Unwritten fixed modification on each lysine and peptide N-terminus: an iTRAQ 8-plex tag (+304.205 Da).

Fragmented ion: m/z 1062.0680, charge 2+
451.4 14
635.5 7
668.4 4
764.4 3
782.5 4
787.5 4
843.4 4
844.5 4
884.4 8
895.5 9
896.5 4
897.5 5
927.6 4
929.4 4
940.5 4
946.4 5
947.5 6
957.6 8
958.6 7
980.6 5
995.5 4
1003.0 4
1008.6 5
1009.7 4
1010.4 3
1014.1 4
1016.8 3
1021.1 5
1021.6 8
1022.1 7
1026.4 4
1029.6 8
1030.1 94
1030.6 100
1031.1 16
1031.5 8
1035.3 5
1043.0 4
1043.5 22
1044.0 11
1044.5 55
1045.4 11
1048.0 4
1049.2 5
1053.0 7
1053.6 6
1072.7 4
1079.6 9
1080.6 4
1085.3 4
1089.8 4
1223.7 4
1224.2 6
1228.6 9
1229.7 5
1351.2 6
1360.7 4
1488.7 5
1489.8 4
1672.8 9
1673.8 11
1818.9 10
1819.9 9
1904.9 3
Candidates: {"SYLNM(+15.99)DAIMEAIK": "99%"}
Elemental formula: C79[13C]14H155N21[15N]2O28S2 | Mass error: -2.3 ppm | Bond coverage: 8 of 12 | Protein's organism: Homo sapiens | Measured neutral mass: 2122.121 Da | Order not shown by the fragments: S1-L3, M9-E10, A11-I12
Explained peaks: 451.4: y1, 635.5: y3, 668.4: b3, 782.5: b4, 895.5: y5, 896.5: y5 isotope, 929.4: b5, 1008.6: y6, 1009.7: y6 isotope, 1044.5: b6, 1045.4: b6 isotope, 1053.0: precursor-H2O²⁺, 1079.6: y7, 1080.6: y7 isotope, 1228.6: b8, 1229.7: b8 isotope, 1488.7: b10, 1489.8: b10 isotope, 1672.8: b12, 1673.8: b12 isotope

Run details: The sample is from Homo sapiens. Experimental condition: material: brain frontal lobe extract; clinical group: non-dementia postmortem; extract: streptavidin affinity capture eluate with biotinylated somatostatin peptide baits; mixed baits: SST28, SST14, SST14Δ7–10 control. The protease here was trypsin. The instrument in this experiment was Orbitrap Fusion ETD; ions were fragmented by CID. Expect fragment mass errors of up to 0.5 m/z.